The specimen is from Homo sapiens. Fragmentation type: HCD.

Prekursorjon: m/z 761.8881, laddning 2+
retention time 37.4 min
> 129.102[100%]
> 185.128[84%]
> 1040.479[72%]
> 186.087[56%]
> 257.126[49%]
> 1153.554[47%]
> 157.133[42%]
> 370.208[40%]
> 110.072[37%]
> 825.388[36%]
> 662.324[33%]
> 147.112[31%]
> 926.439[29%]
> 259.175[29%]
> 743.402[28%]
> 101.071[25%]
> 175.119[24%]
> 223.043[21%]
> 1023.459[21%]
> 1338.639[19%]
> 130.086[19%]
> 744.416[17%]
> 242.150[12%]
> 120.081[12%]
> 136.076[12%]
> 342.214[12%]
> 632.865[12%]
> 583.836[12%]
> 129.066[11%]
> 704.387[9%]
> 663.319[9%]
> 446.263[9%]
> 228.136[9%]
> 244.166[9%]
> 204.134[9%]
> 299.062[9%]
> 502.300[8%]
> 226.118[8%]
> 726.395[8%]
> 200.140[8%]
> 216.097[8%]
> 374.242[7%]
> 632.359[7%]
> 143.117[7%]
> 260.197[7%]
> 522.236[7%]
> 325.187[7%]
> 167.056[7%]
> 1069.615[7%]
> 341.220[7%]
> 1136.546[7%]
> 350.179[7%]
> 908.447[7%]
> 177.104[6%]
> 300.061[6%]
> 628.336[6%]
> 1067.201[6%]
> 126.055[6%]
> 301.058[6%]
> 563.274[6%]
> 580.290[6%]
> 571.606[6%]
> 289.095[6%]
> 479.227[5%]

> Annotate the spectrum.
147.11,y1 +K
260.20,y2 +I
374.24,y3 +N
502.30,y4 +Q
662.32,y5 +C[+57.0215]
825.39,y6 +Y
926.44,y7 +T
1040.48,y8 +N
1153.55,y9 +I
1338.64,y11 +GQ
185.13,b2 +IA
242.15,b3 +G
370.21,b4 +Q
129.10,y1-H2O
130.09,y1-NH3
1023.46,y8-NH3
1136.55,y9-NH3
157.13,a2
342.21,a4
129.07,AG internal
186.09,GQ internal
200.14,IN-CO internal
216.10,NT internal
228.14,IN internal
257.13,AGQ internal
289.10,C[+57.0215]Q internal
101.07,immonium Q
136.08,immonium Y

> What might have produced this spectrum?
IAGQINTYC[+57.0215]QNIK - 99%

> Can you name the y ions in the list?
y1, y2, y3, y4, y5, y6, y7, y8, y9 and y11.